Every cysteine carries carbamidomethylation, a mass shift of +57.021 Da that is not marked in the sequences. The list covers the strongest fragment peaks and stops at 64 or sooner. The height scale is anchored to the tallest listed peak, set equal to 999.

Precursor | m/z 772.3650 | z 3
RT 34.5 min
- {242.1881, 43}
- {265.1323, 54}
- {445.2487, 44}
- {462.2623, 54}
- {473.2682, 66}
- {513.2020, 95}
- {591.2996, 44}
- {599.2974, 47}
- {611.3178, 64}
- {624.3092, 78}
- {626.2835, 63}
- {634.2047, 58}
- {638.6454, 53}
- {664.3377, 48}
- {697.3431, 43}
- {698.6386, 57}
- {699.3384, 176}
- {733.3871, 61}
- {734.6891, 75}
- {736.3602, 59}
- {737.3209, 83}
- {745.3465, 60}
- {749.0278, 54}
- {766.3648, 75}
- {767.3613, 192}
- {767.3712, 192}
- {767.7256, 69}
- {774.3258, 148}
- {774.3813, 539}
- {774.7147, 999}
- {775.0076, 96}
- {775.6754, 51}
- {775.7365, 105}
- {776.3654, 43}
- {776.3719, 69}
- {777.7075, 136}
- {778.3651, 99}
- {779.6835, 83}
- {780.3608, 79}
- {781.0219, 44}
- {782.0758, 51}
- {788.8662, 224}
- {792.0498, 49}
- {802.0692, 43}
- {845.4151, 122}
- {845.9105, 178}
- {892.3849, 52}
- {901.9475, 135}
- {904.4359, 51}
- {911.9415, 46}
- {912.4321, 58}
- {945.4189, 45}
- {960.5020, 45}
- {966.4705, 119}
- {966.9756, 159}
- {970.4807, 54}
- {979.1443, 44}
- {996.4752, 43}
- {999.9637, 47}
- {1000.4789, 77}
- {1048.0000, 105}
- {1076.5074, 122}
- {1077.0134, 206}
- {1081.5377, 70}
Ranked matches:
1) YGYEIISEHQEDNYINSLK, 90%
Modifications: none
Calculated monoisotopic mass: 2314.0754 Da
Intensity explained: 24%
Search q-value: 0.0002
Measured neutral mass: 2314.073 Da
Peak annotations: y13²⁺ at 788.8662; y18²⁺ isotope at 1077.0134; y14²⁺ isotope at 845.9105; y15²⁺ at 901.9475; y14²⁺ at 845.4151; y18²⁺ at 1076.5074; y8 at 966.4705; y17²⁺ at 1048.0000; b4 at 513.2020; y13-NH3²⁺ at 780.3608; p-H2O³⁺ at 766.3648; b5 at 626.2835; y12²⁺ at 745.3465; y2-H2O at 242.1881

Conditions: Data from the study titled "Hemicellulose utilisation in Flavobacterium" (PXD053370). The specimen is from Flavobacterium sp. F52. Protease used: trypsin. For these measurements the instrument was Orbitrap Fusion.